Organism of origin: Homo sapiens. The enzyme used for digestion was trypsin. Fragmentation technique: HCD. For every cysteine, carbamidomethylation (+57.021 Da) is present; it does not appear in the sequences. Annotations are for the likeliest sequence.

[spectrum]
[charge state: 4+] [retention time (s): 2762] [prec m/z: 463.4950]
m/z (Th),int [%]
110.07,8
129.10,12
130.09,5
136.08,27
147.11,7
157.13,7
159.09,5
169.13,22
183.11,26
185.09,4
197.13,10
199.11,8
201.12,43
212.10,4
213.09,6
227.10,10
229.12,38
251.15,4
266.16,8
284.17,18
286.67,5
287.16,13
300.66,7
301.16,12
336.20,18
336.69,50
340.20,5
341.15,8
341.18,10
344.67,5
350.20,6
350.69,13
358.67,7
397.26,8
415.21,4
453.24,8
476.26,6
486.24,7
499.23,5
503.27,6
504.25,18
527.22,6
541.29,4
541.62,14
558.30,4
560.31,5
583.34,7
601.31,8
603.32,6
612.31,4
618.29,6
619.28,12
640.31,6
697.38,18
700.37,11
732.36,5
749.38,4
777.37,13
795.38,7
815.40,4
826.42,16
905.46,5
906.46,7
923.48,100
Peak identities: 110.07 is imm H; 129.10 is y1-H2O; 130.09 is y1-NH3; 136.08 is imm Y; 147.11 is y1; 159.09 is imm W; 169.13 is int(PV-CO); 185.09 is int(DP-CO); 197.13 is int(PV); 199.11 is int(PE-CO); 201.12 is a2; 213.09 is int(DP); 227.10 is int(PE); 229.12 is b2; 251.15 is int(LH); 266.16 is y2-H2O; 284.17 is y2; 341.15 is int(PEN); 341.18 is int(PN(+0.98)K); 397.26 is y3; 415.21 is b7^2; 453.24 is y7-H2O^2; 503.27 is y8-NH3^2; 504.25 is int(PN(+0.98)KY); 527.22 is int(PENW); 541.62 is y13^3; 560.31 is y9^2; 583.34 is y4; 601.31 is int(PN(+0.98)KYP); 640.31 is int(PENWL); 697.38 is y5; 700.37 is int(PN(+0.98)KYPV); 732.36 is b6; 777.37 is int(PENWLH); 826.42 is y6; 905.46 is y7-H2O; 906.46 is y7-NH3; 923.48 is y7
Rank 1: LDPN(+0.98)KYPVPENWLHK
Confidence: confident, 99%
Mods: deamidation on N4
Theoretical neutral mass: 1849.9363 Da
Precursor error: +7.9 ppm
Intensity explained: 68%
Protein match: Flap endonuclease 1 (FEN1, P39748)
Protein positions: 263-277
Species: Homo sapiens
Neutral mass: 1849.951 Da